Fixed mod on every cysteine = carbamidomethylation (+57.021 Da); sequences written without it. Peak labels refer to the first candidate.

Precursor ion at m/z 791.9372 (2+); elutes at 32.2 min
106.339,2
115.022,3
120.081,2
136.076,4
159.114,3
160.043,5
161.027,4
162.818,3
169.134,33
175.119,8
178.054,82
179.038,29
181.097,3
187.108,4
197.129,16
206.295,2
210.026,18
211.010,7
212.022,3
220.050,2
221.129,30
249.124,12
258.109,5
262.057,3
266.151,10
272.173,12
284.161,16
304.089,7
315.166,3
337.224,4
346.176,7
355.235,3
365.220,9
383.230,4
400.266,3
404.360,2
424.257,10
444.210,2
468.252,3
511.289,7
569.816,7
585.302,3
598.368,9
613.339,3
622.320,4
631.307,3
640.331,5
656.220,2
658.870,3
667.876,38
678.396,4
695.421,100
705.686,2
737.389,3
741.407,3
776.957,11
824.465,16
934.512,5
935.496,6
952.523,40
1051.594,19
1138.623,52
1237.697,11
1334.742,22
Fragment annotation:
| m/z | ion |
|---|---|
| 120.081 | F immonium |
| 159.114 | VS-CO internal |
| 169.134 | PV-CO internal |
| 175.119 | y1 |
| 187.108 | VS internal |
| 197.129 | PV internal |
| 221.129 | a2 |
| 249.124 | b2 |
| 258.109 | QE internal |
| 266.151 | PVS-H2O internal |
| 272.173 | y2 |
| 284.161 | PVS internal |
| 315.166 | SVQ internal |
| 346.176 | b3 |
| 383.230 | PVSV internal |
| 400.266 | y3 |
| 424.257 | PPTK internal |
| 444.210 | SVQE internal |
| 468.252 | y8-NH3^2+ |
| 511.289 | PVSVQ internal |
| 569.816 | y10^2+ |
| 598.368 | y5 |
| 613.339 | b6-H2O |
| 640.331 | PVSVQE internal |
| 658.870 | y12-H2O^2+ |
| 667.876 | y12^2+ |
| 678.396 | y6-NH3 |
| 695.421 | y6 |
| 741.407 | y13^2+ |
| 824.465 | y7 |
| 934.512 | y8-H2O |
| 935.496 | y8-NH3 |
| 952.523 | y8 |
| 1051.594 | y9 |
| 1138.623 | y10 |
| 1237.697 | y11 |
| 1334.742 | y12 |
Proposed peptide: TFPVSVQEPPTKPR [99%]
Modifications: none; Mass error: +5.3 ppm; Explained intensity: 71%; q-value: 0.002; Source protein: Histone deacetylase 4 (HDAC4, P56524); Protein positions: 638-651; Neutral mass: 1581.860 Da

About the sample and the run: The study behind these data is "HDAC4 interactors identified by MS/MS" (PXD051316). Organism of origin: Homo sapiens. The study investigates how HDAC4 forms a complex with HDAC1/HDAC2 to deacetylate H2BK120 and support homologous recombination DNA repair, and how HDAC4 degradation contributes to senescence. For interactor discovery, GFP-tagged HDAC4 was pulled down from leiomyosarcoma cell lysates with GFP-Trap beads (V5-Trap beads as control) and the co-purified proteins were identified by LC-MS/MS. Lysates of SK-LMS-1 cells expressing HDAC4-GFP pulled down with GFP-Trap magnetic agarose, eluted in Laemmli buffer, SDS-PAGE, in-gel trypsin digestion, nano UHPLC-MS/MS Top20 DDA, MaxQuant search. Conditions of this sample: strain: SK-LMS-1; material: cell lysate; genotype: HDAC4-GFP expression; treatment: HDAC4-GFP pull-down (GFP-Trap beads); extract: immunoprecipitate, in-gel trypsin digest; method: nano LC-MS/MS, Top20 data-dependent acquisition. The sample was digested using trypsin. Fragmentation method: HCD.